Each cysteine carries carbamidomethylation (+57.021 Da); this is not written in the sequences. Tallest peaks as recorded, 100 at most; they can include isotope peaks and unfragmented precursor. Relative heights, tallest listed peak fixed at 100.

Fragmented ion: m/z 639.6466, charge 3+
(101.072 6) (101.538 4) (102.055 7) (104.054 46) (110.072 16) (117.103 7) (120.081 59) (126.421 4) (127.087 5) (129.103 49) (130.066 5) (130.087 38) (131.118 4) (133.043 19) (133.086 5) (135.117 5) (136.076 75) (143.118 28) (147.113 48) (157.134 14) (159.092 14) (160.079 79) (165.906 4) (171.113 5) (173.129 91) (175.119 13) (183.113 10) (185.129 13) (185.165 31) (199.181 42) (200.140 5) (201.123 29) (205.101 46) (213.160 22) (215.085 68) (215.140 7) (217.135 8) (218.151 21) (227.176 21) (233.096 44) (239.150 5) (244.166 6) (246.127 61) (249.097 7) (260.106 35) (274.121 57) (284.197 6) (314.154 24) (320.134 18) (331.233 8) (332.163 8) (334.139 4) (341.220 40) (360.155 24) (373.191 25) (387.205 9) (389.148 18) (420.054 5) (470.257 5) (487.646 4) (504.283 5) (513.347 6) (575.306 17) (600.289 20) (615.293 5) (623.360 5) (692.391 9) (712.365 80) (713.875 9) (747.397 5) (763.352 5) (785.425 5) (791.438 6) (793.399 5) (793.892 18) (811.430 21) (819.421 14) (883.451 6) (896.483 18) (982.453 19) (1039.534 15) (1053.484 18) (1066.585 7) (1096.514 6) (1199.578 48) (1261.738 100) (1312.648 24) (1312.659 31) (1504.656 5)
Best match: MTVCLLCDLVHEDIAK [confident]
Monoisotopic mass: 1915.9206 Da
Error: -1.4 ppm
Matched intensity: 40%
Backbone bonds with an ion: 11 of 15
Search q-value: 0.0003
Protein match: Ribosomal protein (Tb10.05.0220, Q383V8)
Protein positions: 60-75
Measured neutral mass: 1915.918 Da
Order not shown by the fragments: M1-T2, C4-L5, D8-L9, E12-D13
Labelled peaks: immonium E at 102.055, immonium M at 104.054, immonium H at 110.072, y(1)-H2O at 129.103, y(1)-NH3 at 130.087, immonium C(cam) at 133.043, y(1) at 147.113, y(2)-H2O at 200.140, y(2)-NH3 at 201.123, a(2) at 205.101, b(2)-H2O at 215.085, y(2) at 218.151, b(2) at 233.096, b(3)-H2O at 314.154, y(3) at 331.233, b(3) at 332.163, VCL internal at 373.191, CLL internal at 387.205, LCD internal at 389.148, y(5) at 575.306, y(10)^2+ at 600.289, y(6) at 712.365, y(13)^2+ at 793.399, y(7) at 811.430, y(9) at 1039.534, y(10) at 1199.578, y(11) at 1312.659

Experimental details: The sample derives from Trypanosoma brucei. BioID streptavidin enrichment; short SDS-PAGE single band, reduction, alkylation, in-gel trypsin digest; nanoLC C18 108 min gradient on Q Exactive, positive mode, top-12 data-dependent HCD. The sample: material: cells; time: bloodstream form. Proteins were proteolysed with trypsin. The instrument used was Q Exactive. Fragments with a clear isotope pattern were recalculated as singly charged ions.